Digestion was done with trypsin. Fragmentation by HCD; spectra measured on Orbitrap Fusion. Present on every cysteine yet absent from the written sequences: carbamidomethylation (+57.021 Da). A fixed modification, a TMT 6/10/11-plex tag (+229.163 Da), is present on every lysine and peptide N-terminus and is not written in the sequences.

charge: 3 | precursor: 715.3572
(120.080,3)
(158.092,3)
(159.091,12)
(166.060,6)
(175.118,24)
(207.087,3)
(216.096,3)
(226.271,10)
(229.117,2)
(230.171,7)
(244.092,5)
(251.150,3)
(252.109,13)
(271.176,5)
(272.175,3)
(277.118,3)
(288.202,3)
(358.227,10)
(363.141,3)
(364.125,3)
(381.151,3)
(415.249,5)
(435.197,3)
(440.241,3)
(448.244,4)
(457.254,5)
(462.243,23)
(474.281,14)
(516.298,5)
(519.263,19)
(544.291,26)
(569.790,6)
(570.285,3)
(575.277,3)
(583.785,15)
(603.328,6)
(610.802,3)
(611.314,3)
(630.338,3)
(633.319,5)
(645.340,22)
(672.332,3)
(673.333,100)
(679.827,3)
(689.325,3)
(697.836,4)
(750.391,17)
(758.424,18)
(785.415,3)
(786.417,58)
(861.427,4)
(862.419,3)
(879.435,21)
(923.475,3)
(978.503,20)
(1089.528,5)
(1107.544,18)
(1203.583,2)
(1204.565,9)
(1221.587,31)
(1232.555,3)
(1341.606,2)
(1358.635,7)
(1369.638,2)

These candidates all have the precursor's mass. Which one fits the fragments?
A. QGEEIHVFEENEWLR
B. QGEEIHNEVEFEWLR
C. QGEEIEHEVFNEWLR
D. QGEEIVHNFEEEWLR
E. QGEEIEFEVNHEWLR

B (QGEEIHNEVEFEWLR). Matched b and y ions: 14 for A, 22 for B, 11 for C, 11 for D and 11 for E.

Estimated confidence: secure, 99%
Explained peaks: 175.118 [y1] | 288.202 [y2] | 474.281 [y3] | 603.328 [y4] | 750.391 [y5] | 879.435 [y6] | 978.503 [y7] | 1107.544 [y8] | 1221.587 [y9] | 1358.635 [y10] | 679.827 [y10 2+] | 358.227 [b1] | 415.249 [b2] | 544.291 [b3] | 673.333 [b4] | 786.417 [b5] | 923.475 [b6] | 462.243 [b6 2+] | 519.263 [b7 2+] | 583.785 [b8 2+] | 633.319 [b9 2+] | 697.836 [b10 2+] | 158.092 [y1-NH3] | 271.176 [y2-NH3] | 457.254 [y3-NH3] | 861.427 [y6-H2O] | 1089.528 [y8-H2O] | 1203.583 [y9-H2O] | 1204.565 [y9-NH3] | 1341.606 [y10-NH3] | 575.277 [b8-NH3 2+] | 689.325 [b10-NH3 2+] | 516.298 [a3] | 645.340 [a4] | 758.424 [a5] | 216.096 [internal-NE-CO] | 229.117 [internal-EV] | 244.092 [internal-NE] | 251.150 [internal-IH] | 252.109 [internal-HN] | 277.118 [internal-EF] | 363.141 [internal-HNE-H2O] | 381.151 [internal-HNE] | 120.080 [immonium F] | 159.091 [immonium W] | 230.171 [cleaved tag]